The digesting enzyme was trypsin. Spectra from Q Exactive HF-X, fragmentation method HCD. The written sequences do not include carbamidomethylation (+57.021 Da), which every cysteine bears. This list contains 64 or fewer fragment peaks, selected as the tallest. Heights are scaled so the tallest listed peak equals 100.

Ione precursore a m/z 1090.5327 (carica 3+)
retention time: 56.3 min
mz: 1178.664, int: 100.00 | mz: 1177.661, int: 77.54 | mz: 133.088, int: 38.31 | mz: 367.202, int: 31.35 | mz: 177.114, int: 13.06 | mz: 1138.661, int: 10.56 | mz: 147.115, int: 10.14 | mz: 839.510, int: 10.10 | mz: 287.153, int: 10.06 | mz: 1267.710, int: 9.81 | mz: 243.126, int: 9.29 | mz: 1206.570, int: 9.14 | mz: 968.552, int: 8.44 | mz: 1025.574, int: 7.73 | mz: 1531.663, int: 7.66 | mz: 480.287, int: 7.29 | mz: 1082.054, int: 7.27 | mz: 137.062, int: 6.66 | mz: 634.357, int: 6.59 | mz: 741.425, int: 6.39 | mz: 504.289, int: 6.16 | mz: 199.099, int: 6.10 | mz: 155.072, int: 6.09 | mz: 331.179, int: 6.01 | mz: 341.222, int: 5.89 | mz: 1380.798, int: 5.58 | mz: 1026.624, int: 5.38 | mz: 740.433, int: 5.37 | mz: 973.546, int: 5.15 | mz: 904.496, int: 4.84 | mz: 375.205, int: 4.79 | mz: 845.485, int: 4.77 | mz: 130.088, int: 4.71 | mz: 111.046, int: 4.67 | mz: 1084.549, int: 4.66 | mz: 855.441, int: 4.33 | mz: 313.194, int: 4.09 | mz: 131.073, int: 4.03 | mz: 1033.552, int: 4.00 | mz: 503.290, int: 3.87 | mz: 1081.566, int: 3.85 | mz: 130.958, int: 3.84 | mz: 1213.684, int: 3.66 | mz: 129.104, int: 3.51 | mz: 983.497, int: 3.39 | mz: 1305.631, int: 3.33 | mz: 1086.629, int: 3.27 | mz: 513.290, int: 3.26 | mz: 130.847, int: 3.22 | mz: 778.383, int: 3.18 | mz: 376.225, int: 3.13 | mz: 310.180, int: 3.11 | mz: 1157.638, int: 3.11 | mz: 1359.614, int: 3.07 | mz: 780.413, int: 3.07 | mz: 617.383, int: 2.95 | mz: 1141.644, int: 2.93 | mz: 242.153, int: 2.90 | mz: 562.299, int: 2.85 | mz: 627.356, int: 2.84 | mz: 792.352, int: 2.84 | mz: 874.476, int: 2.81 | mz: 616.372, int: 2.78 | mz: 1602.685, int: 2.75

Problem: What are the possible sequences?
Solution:
1) ILRDELVEGIELTGEAGDDCTQDM[Oxidation]LIGYK [0.90]

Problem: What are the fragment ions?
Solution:
- y1+, 147.12
- y2+, 310.18
- y3+, 367.20
- y4+, 480.29
- y7+, 855.44
- y8+, 983.50
- y9+, 1084.55
- y11+, 1359.61
- y13+, 1531.66
- y14+, 1602.69
- b5+, 627.36
- b6+, 740.43
- b7+, 839.51
- b8+, 968.55
- b9+, 1025.57
- b9++, 513.29
- b10+, 1138.66
- b11+, 1267.71
- b11++, 634.36
- b12+, 1380.80
- b13++, 741.43
- y1-H2O+, 129.10
- y1-NH3+, 130.09
- b9-H2O++, 504.29